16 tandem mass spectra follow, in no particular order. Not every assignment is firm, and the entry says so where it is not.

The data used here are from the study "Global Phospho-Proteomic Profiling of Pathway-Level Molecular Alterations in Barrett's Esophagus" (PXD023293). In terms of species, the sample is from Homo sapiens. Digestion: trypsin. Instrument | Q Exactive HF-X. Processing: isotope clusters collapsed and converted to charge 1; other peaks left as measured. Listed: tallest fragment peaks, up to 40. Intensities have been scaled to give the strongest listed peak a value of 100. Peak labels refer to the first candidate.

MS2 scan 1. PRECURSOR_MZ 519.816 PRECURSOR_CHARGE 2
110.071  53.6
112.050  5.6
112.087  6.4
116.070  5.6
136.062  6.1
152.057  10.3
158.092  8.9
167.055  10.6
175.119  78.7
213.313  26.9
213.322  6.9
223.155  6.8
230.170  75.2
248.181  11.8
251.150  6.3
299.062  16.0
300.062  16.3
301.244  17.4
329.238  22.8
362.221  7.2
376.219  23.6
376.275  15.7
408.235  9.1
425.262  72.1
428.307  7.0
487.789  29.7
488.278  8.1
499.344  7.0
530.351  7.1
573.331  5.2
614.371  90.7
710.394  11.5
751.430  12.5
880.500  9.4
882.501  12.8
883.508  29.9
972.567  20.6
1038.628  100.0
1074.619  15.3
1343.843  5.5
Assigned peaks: 110.071 imm. H, 112.087 imm. R-NH3, 158.092 y1-NH3+, 175.119 y1+, 223.155 HI-CO internal, 230.170 whole tag, 251.150 HI internal, 301.244 a1+, 329.238 b1+, 376.219 b5++, 408.235 y3-NH3+, 425.262 y3+, 428.307 b2+, 499.344 b3+, 614.371 b4+, 710.394 y6+, 751.430 b5+, 1038.628 p+
Plausible peptides:
1. [TMT6plex]-VVADHIR: 98%

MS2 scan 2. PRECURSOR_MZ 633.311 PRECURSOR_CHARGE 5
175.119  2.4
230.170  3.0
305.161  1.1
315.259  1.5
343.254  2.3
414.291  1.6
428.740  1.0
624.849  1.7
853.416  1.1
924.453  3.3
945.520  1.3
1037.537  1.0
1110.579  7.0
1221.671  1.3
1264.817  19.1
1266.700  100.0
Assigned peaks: 230.170 whole tag
Plausible peptides:
1. [TMT6plex]-ESDPVRDADGK[TMT6plex]SYNNQC[Carbamidomethyl]TMC[Carbamidomethyl]K[TMT6plex]: 60%

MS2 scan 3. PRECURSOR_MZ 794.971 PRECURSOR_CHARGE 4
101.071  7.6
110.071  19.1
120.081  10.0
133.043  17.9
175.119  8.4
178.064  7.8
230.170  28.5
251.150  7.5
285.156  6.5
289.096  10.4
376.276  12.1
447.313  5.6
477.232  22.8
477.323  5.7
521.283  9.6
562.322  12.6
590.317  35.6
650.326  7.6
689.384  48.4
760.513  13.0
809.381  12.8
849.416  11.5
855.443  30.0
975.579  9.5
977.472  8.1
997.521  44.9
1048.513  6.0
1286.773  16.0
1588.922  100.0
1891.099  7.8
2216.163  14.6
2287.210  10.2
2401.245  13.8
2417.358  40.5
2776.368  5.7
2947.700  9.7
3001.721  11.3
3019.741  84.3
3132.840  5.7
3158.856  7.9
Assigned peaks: 230.170 whole tag, 376.276 y1+, 447.313 y2+, 760.513 y5+, 1286.773 b8+, 1891.099 y13+, 2417.358 b16+
Plausible peptides:
1. [TMT6plex]-TEVALAK[TMT6plex]DMESPTK[TMT6plex]LDVTLAK[TMT6plex]: 60%

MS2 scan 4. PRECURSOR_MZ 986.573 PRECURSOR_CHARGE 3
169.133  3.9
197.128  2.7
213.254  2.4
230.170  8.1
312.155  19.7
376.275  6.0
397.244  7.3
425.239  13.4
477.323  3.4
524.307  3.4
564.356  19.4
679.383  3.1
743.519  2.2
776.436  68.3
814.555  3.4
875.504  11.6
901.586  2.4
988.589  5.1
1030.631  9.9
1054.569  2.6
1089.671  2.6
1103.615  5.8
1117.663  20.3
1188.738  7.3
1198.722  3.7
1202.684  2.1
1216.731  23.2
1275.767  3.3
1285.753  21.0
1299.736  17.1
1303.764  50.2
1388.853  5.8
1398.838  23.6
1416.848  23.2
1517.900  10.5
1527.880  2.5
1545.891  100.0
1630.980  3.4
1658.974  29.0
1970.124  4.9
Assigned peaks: 169.133 PV-CO internal, 197.128 PV internal, 230.170 whole tag, 312.155 PVD internal, 376.275 y1+, 425.239 LPVD internal, 477.323 y2+, 524.307 PVDIV internal, 564.356 y3+, 679.383 y4+, 743.519 b3+, 776.436 y5+, 814.555 b4+, 875.504 y6+, 901.586 b5+, 988.589 y7+, 1030.631 b6+, 1089.671 a7+, 1103.615 y8+, 1117.663 b7+, 1188.738 a8+, 1198.722 b8-H2O+, 1202.684 y9+, 1216.731 b8+, 1275.767 a9+, 1285.753 b9-H2O+, 1299.736 y10+, 1303.764 b9+, 1388.853 a10+, 1398.838 b10-H2O+, 1416.848 b10+, 1517.900 a11+, 1527.880 b11-H2O+, 1545.891 b11+, 1630.980 a12+, 1658.974 b12+, 1970.124 b15+
Plausible peptides:
1. [TMT6plex]-GK[TMT6plex]VASESVSLELPVDIVPDSTK[TMT6plex]: 99%

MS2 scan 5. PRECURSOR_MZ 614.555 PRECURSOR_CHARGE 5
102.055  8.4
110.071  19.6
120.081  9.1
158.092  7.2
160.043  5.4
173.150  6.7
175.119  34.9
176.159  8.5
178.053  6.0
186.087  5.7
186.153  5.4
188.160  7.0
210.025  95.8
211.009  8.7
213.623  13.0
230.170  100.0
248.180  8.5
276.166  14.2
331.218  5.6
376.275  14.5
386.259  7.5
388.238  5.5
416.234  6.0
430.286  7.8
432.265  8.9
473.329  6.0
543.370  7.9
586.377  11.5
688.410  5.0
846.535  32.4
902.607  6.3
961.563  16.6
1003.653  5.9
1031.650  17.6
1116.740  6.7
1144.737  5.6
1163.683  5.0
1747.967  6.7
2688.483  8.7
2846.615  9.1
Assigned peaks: 102.055 imm. E, 158.092 y1-NH3+, 175.119 y1+, 230.170 whole tag, 331.218 b1+, 432.265 b2+, 846.535 y5+, 902.607 b4+, 961.563 y6+, 1003.653 a5+, 1031.650 b5+, 1116.740 a6+, 1144.737 b6+
Plausible peptides:
1. [TMT6plex]-TTIK[TMT6plex]EISM[Oxidation]QK[TMT6plex]EDDSK[TMT6plex]NLR: 90%

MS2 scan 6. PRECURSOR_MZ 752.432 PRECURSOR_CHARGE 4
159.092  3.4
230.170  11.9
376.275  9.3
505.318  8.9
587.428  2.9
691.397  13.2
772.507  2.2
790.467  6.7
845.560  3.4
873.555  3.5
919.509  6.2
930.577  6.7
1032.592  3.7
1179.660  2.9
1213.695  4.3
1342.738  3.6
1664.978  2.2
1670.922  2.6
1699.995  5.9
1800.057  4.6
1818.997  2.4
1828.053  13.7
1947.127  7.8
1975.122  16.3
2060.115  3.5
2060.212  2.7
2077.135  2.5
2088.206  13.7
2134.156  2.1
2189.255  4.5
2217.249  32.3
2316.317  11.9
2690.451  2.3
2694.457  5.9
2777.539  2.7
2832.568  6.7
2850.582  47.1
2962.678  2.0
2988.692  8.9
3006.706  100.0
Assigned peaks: 159.092 imm. W, 230.170 whole tag, 376.275 y1+, 505.318 y2+, 587.428 b1+, 691.397 y3+, 772.507 b4+, 790.467 y4+, 845.560 a5+, 873.555 b5+, 919.509 y5+, 930.577 b6+, 1032.592 y6+, 1179.660 y7+, 1213.695 b9+, 1342.738 b10+, 1664.978 y9+, 1699.995 b11+, 1800.057 a12+, 1828.053 b12+, 1947.127 a13+, 1975.122 b13+, 2060.115 y13-NH3+, 2060.212 a14+, 2077.135 y13+, 2088.206 b14+, 2134.156 y14+, 2189.255 a15+, 2217.249 b15+, 2316.317 b16+, 3006.706 p+
Plausible peptides:
1. [TMT6plex]-K[TMT6plex]AGGTGPGEEK[TMT6plex]QFLEVWEK[TMT6plex]: 99%

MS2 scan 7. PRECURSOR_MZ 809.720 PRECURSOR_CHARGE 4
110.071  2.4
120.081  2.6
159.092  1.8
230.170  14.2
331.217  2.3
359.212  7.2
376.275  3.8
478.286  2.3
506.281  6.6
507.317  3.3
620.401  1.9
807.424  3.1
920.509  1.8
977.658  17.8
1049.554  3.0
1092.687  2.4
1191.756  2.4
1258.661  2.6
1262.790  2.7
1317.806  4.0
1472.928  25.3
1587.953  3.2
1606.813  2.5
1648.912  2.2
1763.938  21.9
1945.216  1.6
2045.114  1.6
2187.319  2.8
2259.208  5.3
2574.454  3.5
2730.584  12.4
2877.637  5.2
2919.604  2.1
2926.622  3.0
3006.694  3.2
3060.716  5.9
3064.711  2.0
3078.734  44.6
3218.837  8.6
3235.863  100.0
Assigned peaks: 120.081 imm. F, 230.170 whole tag, 331.217 a1+, 359.212 b1+, 376.275 y1+, 478.286 a2+, 506.281 b2+, 507.317 y2+, 620.401 y3+, 807.424 b5+, 920.509 b6+, 977.658 y4+, 1049.554 b7+, 1092.687 y5+, 1191.756 y6+, 1262.790 y7+, 1472.928 y9+, 1587.953 y10+, 1648.912 b10+, 1763.938 b11+, 1945.216 y11+, 2045.114 b14+, 2187.319 y13+, 2259.208 b16+, 2730.584 y18+, 2877.637 y19+, 3235.863 p+
Plausible peptides:
1. [TMT6plex]-EFPGFLENQK[TMT6plex]DPLAVDK[TMT6plex]IMK[TMT6plex]: 99%

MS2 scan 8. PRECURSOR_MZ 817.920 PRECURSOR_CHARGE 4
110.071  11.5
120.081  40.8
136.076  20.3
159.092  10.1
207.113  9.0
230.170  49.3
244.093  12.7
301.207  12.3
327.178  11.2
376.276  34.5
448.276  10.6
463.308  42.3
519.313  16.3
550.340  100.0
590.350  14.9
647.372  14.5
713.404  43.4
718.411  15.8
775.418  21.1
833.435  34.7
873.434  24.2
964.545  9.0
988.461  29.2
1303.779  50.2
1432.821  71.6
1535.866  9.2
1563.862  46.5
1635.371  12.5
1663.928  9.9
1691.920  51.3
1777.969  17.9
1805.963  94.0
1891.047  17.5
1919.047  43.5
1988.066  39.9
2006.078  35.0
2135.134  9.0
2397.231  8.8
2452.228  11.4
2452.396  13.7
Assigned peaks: 120.081 imm. F, 136.076 imm. Y, 230.170 whole tag, 244.093 QD internal, 301.207 b1+, 376.276 y1+, 448.276 b2+, 463.308 y2+, 519.313 b3+, 550.340 y3+, 590.350 b4+, 647.372 b5+, 713.404 y4+, 718.411 b6+, 833.435 b7+, 873.434 y5+, 988.461 y6+, 1303.779 b9+, 1432.821 b10+, 1535.866 a11+, 1563.862 b11+, 1663.928 a12+, 1691.920 b12+, 1777.969 a13+, 1805.963 b13+, 1891.047 a14+, 1919.047 b14+, 1988.066 b15-H2O+, 2006.078 b15+, 2135.134 b16-H2O+
Plausible peptides:
1. [TMT6plex]-AFAAGADIK[TMT6plex]EMQNLSFQDC[Carbamidomethyl]YSSK[TMT6plex]: 99%

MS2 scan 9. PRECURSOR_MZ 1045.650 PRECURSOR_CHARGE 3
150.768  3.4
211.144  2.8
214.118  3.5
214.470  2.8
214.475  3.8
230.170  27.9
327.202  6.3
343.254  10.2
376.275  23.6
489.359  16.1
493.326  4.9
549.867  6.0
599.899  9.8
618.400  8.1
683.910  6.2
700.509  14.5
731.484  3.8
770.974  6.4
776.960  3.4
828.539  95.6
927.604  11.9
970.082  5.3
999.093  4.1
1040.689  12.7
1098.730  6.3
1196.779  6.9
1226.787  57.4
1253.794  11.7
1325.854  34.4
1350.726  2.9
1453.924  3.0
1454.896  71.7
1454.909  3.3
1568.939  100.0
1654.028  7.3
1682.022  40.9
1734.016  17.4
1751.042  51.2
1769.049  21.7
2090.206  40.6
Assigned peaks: 211.144 PL internal, 214.118 GGV internal, 230.170 whole tag, 327.202 IGGV internal, 343.254 b1+, 376.275 y1+, 489.359 y2+, 493.326 b5++, 549.867 b6++, 618.400 y3+, 700.509 b2+, 731.484 y4+, 828.539 y5+, 927.604 y6+, 970.082 b14++, 1040.689 y7+, 1098.730 b6+, 1196.779 y9+, 1226.787 b7+, 1253.794 y10+, 1325.854 b8+, 1453.924 y12+, 1454.896 b9+, 1568.939 b10+, 1654.028 a11+, 1682.022 b11+, 1751.042 b12-H2O+, 1769.049 b12+
Plausible peptides:
1. [TMT6plex]-IK[TMT6plex]PSTLQVENISIGGVLVPLELK[TMT6plex]: 99%

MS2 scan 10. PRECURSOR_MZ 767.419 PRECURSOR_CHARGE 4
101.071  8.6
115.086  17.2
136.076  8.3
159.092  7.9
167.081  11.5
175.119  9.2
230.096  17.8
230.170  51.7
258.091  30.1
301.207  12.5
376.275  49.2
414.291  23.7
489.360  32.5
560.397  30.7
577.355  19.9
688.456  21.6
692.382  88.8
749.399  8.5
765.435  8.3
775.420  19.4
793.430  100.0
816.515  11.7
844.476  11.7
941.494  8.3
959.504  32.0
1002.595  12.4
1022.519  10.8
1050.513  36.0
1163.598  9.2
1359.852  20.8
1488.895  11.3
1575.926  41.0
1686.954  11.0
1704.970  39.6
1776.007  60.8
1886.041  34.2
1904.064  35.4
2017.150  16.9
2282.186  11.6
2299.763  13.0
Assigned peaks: 101.071 imm. Q, 136.076 imm. Y, 159.092 imm. W, 230.096 PC[Carbamidomethyl]-CO internal, 230.170 whole tag, 258.091 PC[Carbamidomethyl] internal, 301.207 b1+, 376.275 y1+, 414.291 b2+, 489.360 y2+, 560.397 y3+, 577.355 b3+, 688.456 y4+, 692.382 b4+, 765.435 a5+, 775.420 b5-H2O+, 793.430 b5+, 816.515 y5+, 844.476 y10-NH3++, 1002.595 y6+, 1022.519 a7+, 1050.513 b7+, 1163.598 b8+, 1359.852 y7+, 1488.895 y8+, 1575.926 y9+, 1686.954 y10-H2O+, 1704.970 y10+, 1776.007 y11+, 1886.041 y12-H2O+, 1904.064 y12+, 2017.150 y13+
Plausible peptides:
1. [TMT6plex]-AIYDTPC[Carbamidomethyl]IQAESEK[TMT6plex]WQQALK[TMT6plex]: 99%

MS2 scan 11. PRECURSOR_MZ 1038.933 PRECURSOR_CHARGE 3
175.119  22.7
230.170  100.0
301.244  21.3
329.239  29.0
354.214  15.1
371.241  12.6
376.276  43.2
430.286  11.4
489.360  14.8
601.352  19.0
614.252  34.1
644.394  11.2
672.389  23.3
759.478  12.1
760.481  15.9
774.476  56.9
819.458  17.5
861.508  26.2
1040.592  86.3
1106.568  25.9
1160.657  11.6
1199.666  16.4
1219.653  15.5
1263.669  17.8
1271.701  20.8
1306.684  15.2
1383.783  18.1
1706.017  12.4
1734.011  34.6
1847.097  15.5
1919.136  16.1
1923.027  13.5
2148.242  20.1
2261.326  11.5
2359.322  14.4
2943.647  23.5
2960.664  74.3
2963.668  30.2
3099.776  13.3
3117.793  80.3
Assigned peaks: 175.119 y1+, 230.170 whole tag, 354.214 y3-NH3+, 371.241 y3+, 601.352 y5+, 759.478 b3+, 861.508 y14-H2O++
Plausible peptides:
1. [TMT6plex]-K[TMT6plex]GDSSAEELK[TMT6plex]LATQLTGPVMPVR: 60%

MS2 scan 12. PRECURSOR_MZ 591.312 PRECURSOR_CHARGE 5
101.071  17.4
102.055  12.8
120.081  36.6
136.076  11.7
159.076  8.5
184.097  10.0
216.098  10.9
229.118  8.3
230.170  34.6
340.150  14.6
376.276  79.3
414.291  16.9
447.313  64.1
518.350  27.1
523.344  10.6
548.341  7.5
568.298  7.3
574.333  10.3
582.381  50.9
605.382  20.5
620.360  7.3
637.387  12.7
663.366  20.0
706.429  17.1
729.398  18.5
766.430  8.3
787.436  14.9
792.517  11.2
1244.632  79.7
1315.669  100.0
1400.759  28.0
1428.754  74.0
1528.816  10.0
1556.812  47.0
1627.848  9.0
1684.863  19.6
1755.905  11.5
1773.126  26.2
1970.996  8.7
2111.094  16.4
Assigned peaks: 101.071 imm. Q, 102.055 imm. E, 120.081 imm. F, 159.076 AS internal, 216.098 SQ internal, 229.118 LD internal, 230.170 whole tag, 376.276 y1+, 447.313 y2+, 518.350 y3+, 605.382 y4+, 706.429 y5+, 787.436 b5+, 1244.632 b9+, 1315.669 b10+, 1400.759 a11+, 1428.754 b11+, 1528.816 a12+, 1556.812 b12+, 1627.848 b13+, 1684.863 b14+, 1755.905 b15+, 1970.996 b17+
Plausible peptides:
1. [TMT6plex]-LSELDDRADALQAGASQFETSAAK[TMT6plex]: 99%

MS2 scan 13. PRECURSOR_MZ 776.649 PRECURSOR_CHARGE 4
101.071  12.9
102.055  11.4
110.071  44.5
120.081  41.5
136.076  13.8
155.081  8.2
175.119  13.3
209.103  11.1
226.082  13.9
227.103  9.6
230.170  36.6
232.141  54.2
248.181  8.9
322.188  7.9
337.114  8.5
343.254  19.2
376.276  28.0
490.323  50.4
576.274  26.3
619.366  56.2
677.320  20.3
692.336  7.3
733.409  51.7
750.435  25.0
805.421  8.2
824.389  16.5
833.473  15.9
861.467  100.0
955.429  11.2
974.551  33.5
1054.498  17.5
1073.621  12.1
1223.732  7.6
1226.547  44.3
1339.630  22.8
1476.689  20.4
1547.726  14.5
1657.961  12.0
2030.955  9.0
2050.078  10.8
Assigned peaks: 101.071 imm. Q, 102.055 imm. E, 110.071 imm. H, 120.081 imm. F, 155.081 GP internal, 175.119 y1+, 209.103 AH internal, 227.103 PE internal, 230.170 whole tag, 232.141 y2+, 322.188 IAH internal, 343.254 b1+, 490.323 b2+, 576.274 y6+, 619.366 b3+, 677.320 y7+, 733.409 b4+, 824.389 y8+, 833.473 a5+, 861.467 b5+, 955.429 y9+, 974.551 b6+, 1054.498 y10+, 1073.621 b7+, 1226.547 y12+, 1339.630 y13+, 1476.689 y14+, 1547.726 y15+, 2030.955 y20+, 2050.078 b17+
Plausible peptides:
1. [TMT6plex]-LFENQLVGPESIAHIGDVMFTGTADGR: 99%

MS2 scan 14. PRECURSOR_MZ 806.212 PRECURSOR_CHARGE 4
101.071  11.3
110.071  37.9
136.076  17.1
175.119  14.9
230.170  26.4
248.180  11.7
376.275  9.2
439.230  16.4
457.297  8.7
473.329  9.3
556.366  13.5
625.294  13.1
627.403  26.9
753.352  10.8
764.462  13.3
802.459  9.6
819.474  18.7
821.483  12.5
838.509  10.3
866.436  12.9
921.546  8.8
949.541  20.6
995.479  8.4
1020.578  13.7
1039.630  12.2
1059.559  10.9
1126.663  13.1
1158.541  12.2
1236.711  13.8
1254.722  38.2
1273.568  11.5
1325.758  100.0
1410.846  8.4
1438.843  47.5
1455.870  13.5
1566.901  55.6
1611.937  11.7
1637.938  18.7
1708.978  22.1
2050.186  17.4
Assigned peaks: 101.071 imm. Q, 110.071 imm. H, 175.119 y1+, 230.170 whole tag, 457.297 b2+, 556.366 b3+, 627.403 b4+, 764.462 b5+, 802.459 y7+, 821.483 b6+, 921.546 a7+, 949.541 b7+, 1020.578 b8+, 1059.559 y10+, 1611.937 b11+, 1708.978 b12+, 2050.186 b15+
Plausible peptides:
1. [TMT6plex]-NLVAHGQAFSK[TMT6plex]PILDLGAEALIMQAR: 99%

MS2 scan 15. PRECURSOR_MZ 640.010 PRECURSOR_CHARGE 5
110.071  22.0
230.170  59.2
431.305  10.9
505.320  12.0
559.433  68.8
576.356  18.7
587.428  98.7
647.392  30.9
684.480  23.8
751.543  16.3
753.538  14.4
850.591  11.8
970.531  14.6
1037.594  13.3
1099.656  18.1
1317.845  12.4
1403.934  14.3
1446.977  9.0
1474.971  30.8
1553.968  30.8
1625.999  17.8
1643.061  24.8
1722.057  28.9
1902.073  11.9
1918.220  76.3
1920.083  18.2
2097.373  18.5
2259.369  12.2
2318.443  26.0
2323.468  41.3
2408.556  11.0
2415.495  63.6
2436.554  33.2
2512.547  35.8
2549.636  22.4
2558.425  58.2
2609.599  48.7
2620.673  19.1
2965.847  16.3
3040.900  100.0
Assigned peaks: 230.170 whole tag, 505.320 y2+, 559.433 a1+, 576.356 y3+, 587.428 b1+, 647.392 y4+, 684.480 b2+, 753.538 a3+, 1099.656 y8+, 1403.934 b7+, 1446.977 a8+, 1474.971 b8+, 1553.968 y10+, 1643.061 b10+, 1722.057 y12+, 2097.373 b12+, 2318.443 y16+, 2323.468 b14+, 2408.556 a15+, 2415.495 y17+, 2436.554 b15+, 2512.547 y18+, 2549.636 b16+, 2609.599 y19+, 2620.673 b17+
Plausible peptides:
1. [TMT6plex]-K[TMT6plex]PPPPAK[TMT6plex]APAPK[TMT6plex]PELIAAEK[TMT6plex]: 99%

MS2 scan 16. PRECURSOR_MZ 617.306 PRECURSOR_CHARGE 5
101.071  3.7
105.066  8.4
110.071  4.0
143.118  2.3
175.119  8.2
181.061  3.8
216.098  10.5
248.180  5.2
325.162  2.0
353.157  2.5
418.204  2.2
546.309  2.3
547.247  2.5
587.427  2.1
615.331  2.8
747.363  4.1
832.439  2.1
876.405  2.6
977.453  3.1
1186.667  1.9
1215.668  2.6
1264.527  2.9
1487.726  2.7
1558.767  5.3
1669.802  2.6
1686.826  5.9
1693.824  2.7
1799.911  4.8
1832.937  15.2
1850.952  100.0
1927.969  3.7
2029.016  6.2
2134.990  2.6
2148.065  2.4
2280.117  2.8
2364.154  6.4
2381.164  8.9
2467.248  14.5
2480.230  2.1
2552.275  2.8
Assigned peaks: 101.071 imm. Q, 110.071 imm. H, 175.119 y1+, 418.204 y3+, 546.309 b3+, 547.247 y4+, 615.331 b4-H2O+, 747.363 y6+, 832.439 b6+, 876.405 y7+, 977.453 y8+, 2134.990 y20-NH3+
Plausible peptides:
1. [TMT6plex]-SQTSQAVTGGHTQIQAGSHTETVEQDR: 90%